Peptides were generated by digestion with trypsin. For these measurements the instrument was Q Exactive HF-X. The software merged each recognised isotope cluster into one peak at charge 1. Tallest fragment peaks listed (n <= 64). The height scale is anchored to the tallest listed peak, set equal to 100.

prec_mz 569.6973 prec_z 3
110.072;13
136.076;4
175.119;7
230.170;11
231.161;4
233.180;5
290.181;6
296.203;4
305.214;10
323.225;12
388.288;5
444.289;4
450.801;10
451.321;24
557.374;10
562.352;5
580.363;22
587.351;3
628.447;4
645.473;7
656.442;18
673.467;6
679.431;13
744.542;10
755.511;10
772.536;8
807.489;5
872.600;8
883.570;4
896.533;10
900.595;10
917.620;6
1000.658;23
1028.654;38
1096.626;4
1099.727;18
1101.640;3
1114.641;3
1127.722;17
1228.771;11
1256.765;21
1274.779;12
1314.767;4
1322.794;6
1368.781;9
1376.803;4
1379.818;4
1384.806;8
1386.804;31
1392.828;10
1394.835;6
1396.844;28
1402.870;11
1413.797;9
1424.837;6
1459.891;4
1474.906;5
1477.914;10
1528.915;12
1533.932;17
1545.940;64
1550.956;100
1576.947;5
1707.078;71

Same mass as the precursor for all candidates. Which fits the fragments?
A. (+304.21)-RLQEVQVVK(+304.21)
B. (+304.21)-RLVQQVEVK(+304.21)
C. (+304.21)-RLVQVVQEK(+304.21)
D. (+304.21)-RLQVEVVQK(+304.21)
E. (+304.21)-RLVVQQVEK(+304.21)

Select E ((+304.21)-RLVVQQVEK(+304.21)).

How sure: 0.99
Identified fragments: y1 = 451.321, y2 = 580.363, y3 = 679.431, y4 = 807.489, b1^2 = 231.161, b3 = 673.467, b4 = 772.536, b5 = 900.595, b5^2 = 450.801, b6 = 1028.654, b7 = 1127.722, b8 = 1256.765, y2-H2O = 562.352, b2-NH3 = 557.374, b3-NH3 = 656.442, b4-NH3 = 755.511, b5-NH3 = 883.570, a3 = 645.473, a4 = 744.542, a5 = 872.600, a6 = 1000.658, a7 = 1099.727, a8 = 1228.771, precursor = 1707.078, cleaved tag = 305.214